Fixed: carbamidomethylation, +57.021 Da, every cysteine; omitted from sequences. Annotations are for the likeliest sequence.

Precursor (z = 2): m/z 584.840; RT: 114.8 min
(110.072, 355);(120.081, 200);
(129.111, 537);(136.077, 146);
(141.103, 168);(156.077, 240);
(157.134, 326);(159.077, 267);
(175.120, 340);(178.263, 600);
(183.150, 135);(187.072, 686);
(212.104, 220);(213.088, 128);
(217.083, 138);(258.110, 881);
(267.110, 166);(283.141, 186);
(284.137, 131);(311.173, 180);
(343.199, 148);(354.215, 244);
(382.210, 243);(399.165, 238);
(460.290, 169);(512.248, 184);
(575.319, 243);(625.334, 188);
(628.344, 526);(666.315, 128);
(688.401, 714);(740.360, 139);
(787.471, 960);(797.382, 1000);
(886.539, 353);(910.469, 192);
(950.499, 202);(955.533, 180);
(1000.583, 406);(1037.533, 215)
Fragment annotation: y1 +R (175.120), y4 +AIT (460.290), y5 +D (575.319), y6 +L (688.401), y7 +V (787.471), y8 +V (886.539), y9 +N (1000.583), b3 +APN (283.141), b4 +V (382.210), a2 (141.103), a4 (354.215), internal PNV (311.173)
Putative peptide: APNVVLDAITR
Confidence: 0.99
Alternatives: none
Formula: C51H89N15O16; Calculated mass: 1167.6612 Da; Matched intensity: 33%; Bond coverage: 7 of 10; Organism: Rhizobium etli; Precursor neutral mass: 1167.665 Da
Probable second peptide in the scan: GEAIGDLLDQH [z=2] - y1 (156.077), b2 (187.072), b3 (258.110), y2 (284.137), y3 (399.165), y4 (512.248), y5 (625.334), y6 (740.360), y7 (797.382), y8 (910.469)

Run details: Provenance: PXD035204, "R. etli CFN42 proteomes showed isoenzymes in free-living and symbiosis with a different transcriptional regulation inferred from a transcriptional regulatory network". Species: Rhizobium etli CFN 42. Comparative proteomics of Rhizobium etli CFN42 grown free-living for 6 h in ammonium-succinate minimal medium versus bacteroids isolated from Phaseolus vulgaris nodules at 18 days post-inoculation. Protein profiles were used to identify condition-specific isoenzymes and to infer transcriptional regulatory networks for each state. Recorded for this sample: strain: CFN42; material: bacteroids from root nodules; setting: symbiosis with Phaseolus vulgaris; time: 18 days post-inoculation. The peptides result from digestion with trypsin. The spectra come from LTQ, and fragmentation was by HCD.